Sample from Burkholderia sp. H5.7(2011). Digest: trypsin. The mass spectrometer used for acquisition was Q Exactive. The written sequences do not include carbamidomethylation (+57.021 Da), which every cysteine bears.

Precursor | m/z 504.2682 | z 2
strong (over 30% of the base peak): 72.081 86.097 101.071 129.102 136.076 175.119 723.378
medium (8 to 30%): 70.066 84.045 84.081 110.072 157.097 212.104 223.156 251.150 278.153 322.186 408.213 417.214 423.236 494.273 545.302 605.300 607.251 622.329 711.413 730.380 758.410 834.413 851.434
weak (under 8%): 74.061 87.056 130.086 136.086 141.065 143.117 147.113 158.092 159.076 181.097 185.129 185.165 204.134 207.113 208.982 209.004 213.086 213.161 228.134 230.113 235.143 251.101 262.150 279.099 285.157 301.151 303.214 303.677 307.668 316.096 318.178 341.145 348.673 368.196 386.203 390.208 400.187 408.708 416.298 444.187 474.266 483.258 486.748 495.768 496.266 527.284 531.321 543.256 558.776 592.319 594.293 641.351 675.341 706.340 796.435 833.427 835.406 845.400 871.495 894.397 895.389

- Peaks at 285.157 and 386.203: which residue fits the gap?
  Observed difference: 101.046. Matching residue: threonine (T). Residue mass: 101.048.

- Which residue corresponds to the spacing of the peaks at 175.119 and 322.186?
  A difference of 147.067 is observed; it matches phenylalanine (F), residue mass 147.068.

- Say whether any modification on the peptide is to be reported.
  None to report.

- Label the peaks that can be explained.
  129.102 → a2
72.081 → immonium V
101.071 → immonium Q
723.378 → y6
175.119 → y1
494.273 → y4
622.329 → y5
417.214 → y7-H2O++
157.097 → b2
851.434 → y7
84.045 → immonium Q-NH3
834.413 → y7-NH3
423.236 → y3
605.300 → y5-NH3
212.104 → internal QT-H2O
322.186 → y2
285.157 → b3
833.427 → b8
386.203 → b4
706.340 → y6-NH3
230.113 → internal QT
74.061 → immonium T
228.134 → internal VQ
368.196 → b4-H2O
158.092 → y1-NH3
301.151 → internal TQA

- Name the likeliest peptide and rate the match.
  GVQTQATFR
Certainty: very strong, 99%
Other candidates: n/a

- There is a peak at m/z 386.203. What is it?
  m/z 386.203 is identified as b4, representing the first 4 residues (GVQT), charge 1+.